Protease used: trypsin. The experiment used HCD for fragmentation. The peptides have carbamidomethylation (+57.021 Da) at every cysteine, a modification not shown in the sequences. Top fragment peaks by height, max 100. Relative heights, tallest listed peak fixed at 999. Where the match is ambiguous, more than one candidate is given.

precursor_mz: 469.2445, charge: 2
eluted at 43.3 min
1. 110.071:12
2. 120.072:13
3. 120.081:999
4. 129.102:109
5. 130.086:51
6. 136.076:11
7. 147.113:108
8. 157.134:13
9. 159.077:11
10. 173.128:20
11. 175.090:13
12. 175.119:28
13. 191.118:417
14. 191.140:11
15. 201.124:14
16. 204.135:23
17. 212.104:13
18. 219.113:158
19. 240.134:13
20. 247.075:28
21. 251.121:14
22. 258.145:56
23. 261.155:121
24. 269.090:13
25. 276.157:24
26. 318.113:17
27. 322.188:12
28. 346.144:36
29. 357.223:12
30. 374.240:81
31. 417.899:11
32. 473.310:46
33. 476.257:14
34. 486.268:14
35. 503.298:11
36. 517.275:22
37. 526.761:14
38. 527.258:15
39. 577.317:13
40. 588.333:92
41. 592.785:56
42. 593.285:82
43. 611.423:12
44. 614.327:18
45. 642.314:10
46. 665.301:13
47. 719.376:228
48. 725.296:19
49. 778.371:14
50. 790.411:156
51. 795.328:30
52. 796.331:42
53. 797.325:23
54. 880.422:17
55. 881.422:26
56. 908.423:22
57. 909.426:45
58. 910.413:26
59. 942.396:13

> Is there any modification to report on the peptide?
Negative.

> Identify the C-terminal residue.
Lysine (K).

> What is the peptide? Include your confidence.
FAMDVIGGK
Match probability: 99%

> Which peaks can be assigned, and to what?
Imm-F: 120.08
a2: 191.12
y7: 719.38
b2: 219.11
y8: 790.41
y3: 261.16
y1-H2O: 129.10
y1: 147.11
y6: 588.33
y4: 374.24
y1-NH3: 130.09
y5: 473.31
internal MDV: 346.14
internal MD: 247.08
y2: 204.14
internal AMD: 318.11

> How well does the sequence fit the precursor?
Error in ppm: +0.6 (calculated m/z 469.2442).

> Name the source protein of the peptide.
Tyrosine-protein phosphatase non-receptor type 23 (Ptpn23, Q6PB44, Mus musculus), residues 300 to 308.

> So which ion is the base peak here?
The ion at m/z 120.081 is Imm-F, corresponding to the immonium ion of phenylalanine.

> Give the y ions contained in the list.
y1, y2, y3, y4, y5, y6, y7 and y8.